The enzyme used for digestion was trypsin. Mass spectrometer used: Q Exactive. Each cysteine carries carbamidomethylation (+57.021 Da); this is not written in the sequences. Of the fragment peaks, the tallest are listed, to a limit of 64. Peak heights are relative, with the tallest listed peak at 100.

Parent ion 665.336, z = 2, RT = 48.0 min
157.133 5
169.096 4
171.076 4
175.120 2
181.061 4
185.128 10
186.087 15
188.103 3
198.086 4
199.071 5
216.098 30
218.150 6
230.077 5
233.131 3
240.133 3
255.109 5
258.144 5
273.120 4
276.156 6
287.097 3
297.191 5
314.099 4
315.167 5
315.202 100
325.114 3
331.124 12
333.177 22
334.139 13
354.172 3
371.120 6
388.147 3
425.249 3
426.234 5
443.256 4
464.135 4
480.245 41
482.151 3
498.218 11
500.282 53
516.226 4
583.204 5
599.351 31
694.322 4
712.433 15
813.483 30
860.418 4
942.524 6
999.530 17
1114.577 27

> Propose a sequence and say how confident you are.
TNDGETLVGQPAK (prob. 99%)

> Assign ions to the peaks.
315.202 is y3 | 500.282 is y5 | 599.351 is y6 | 813.483 is y8 | 216.098 is b2 | 1114.577 is y11 | 186.087 is int. GQ | 712.433 is y7 | 331.124 is b3 | 218.150 is y2 | 942.524 is y9 | 371.120 is b4-NH3 | 297.191 is y3-H2O | 199.071 is b2-NH3 | 230.077 is int. ND | 426.234 is y4-NH3 | 314.099 is b3-NH3 | 169.096 is int. PA | 198.086 is b2-H2O | 443.256 is y4 | 425.249 is y4-H2O | 388.147 is b4 | 188.103 is a2 | 287.097 is int. NDG

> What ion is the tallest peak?
The ion observed at m/z 315.202 is y3. It represents the last 3 residues (PAK), charge 1+.